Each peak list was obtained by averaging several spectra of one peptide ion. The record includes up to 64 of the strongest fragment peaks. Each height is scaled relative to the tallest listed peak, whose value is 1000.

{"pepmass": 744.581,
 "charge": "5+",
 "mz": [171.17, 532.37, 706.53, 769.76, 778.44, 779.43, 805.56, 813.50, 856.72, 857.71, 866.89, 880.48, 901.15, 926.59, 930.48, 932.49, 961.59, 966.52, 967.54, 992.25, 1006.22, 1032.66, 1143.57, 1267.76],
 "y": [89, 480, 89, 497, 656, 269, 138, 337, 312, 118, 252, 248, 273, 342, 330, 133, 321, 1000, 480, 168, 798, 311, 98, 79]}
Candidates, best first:
  RLGIDEELVELLGHHSPIPVTYAGGVSTMDDLER - 90%
Elemental formula: C162H260N44O54S
Monoisotopic mass: 3717.8672 Da
Matched intensity: 60%
Backbone bonds with an ion: 9 of 33
Peak labels:
ion	m/z
y4	532.37
b21^3+	769.76
y6	778.44
y6 isotope	779.43
b7	813.50
b15^2+	856.72
b24^3+	866.89
b8	926.59
y8	966.52
y8 isotope	967.54
b11	1267.76

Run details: Origin (species): Zea mays. The spectra were recorded with HCD fragmentation. Fragment masses are of low resolution, good to about 0.5 m/z.